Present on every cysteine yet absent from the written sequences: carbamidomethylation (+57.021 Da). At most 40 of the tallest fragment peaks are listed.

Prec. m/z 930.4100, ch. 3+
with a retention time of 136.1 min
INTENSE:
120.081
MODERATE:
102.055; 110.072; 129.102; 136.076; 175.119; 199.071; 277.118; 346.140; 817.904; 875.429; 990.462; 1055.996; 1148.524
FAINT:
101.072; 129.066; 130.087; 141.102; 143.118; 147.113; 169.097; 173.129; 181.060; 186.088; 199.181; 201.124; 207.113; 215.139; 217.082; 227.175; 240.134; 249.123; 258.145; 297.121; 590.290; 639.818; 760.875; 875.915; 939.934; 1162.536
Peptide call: ESFEGQMTEDNIEVGICNEAGFRR via the M+1 peak [85%]; alternatively ESFEGQ(deam)MTEDNIEVGICNEAGFRR [5%]
Theoretical neutral mass: 2787.2228 Da
Cleavages seen: 11 of 23
Protein's organism: Homo sapiens
Precursor neutral mass: 2788.208 Da (M+1 peak)
Annotation (best match): {"101.072": "immonium Q", "102.055": "a1", "120.081": "immonium F", "129.066": "internal AG", "175.119": "y1", "186.088": "internal GQ", "199.071": "b2-H2O", "217.082": "b2", "249.123": "internal FE-CO", "277.118": "internal FE", "346.140": "b3-H2O", "590.290": "y10(2+)", "639.818": "y11(2+)", "760.875": "y13(2+)", "817.904": "y14(2+)", "875.429": "y15(2+)", "939.934": "y16(2+)", "990.462": "y17(2+)", "1055.996": "y18(2+)", "1148.524": "y20(2+)", "1162.536": "y10-NH3"}

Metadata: Organism(s): Homo sapiens. Conditions of this sample: material: peripheral blood mononuclear cells; treatment: untreated control; extract: nuclear proteins; method: Q Exactive LC-MS/MS. The digesting enzyme was trypsin. The data were collected using HCD fragmentation.